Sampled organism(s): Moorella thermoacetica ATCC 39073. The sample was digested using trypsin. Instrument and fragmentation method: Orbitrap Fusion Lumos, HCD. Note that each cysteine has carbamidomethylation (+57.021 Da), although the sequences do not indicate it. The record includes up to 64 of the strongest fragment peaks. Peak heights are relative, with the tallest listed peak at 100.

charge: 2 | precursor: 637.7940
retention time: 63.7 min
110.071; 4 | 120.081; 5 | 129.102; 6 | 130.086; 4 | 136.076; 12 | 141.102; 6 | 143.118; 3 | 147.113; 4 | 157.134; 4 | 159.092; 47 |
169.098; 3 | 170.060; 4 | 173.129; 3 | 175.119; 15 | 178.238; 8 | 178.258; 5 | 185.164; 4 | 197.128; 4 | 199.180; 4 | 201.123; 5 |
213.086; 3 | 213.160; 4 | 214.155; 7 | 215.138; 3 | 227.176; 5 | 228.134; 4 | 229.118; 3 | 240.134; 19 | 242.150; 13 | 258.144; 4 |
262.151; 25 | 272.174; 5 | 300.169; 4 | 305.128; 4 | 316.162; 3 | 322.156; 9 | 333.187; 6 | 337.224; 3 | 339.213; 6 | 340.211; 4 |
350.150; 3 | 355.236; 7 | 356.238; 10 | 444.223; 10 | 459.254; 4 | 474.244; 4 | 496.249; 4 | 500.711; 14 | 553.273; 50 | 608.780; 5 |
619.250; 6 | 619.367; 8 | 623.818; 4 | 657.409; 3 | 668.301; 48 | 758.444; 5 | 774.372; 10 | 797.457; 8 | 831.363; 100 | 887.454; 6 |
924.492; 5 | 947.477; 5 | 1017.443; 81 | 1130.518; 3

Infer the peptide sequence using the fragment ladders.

Precursor neutral mass is 1273.573 Da (m/z 637.7940, charge state 2+).

y series read C-terminus first; origin at water plus a proton (19.018):
y1 175.119: +156.101 = R
y3 333.187: +158.068 = a gap that fits A + S, or G + T (order open)
y4 496.249: +163.062 = Y
y5 553.273: +57.024 = G
y6 668.301: +115.028 = D
y7 831.363: +163.062 = Y
y8 1017.443: +186.080 = W
y9 1130.518: +113.075 = L/I
From the final y ion to the full peptide (MH+): 144.06 = a gap that fits G + S (order open)

b series | from N-terminus | start H+ (1.007):
b ion 258.144: +257.137 = a gap that fits E + K, or R + T (order open)
b ion 444.223: +186.079 = W

Sequence with mass gaps: {144.06}LWYDGY{158.068}R. Mass does not tell L from I, so L stands for either.

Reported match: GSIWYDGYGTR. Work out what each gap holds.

144.06: GS, 144.053 by calculation
158.068: GT, 158.069 by calculation
Peptide mass: 1273.573 Da (calculated).

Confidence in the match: firm
Interpreted peaks: y1 at 175.119 | y3 at 333.187 | y4 at 496.249 | y5 at 553.273 | y6 at 668.301 | y7 at 831.363 | y8 at 1017.443 | y9 at 1130.518 | b3 at 258.144 | b4 at 444.223 | y3-NH3 at 316.162 | y8-NH3++ at 500.711 | b3-H2O at 240.134 | SI-CO internal at 173.129 | SI internal at 201.123 | IW-CO internal at 272.174 | IW internal at 300.169 | WY-CO internal at 322.156 | WY internal at 350.150 | imm Y at 136.076 | imm W at 159.092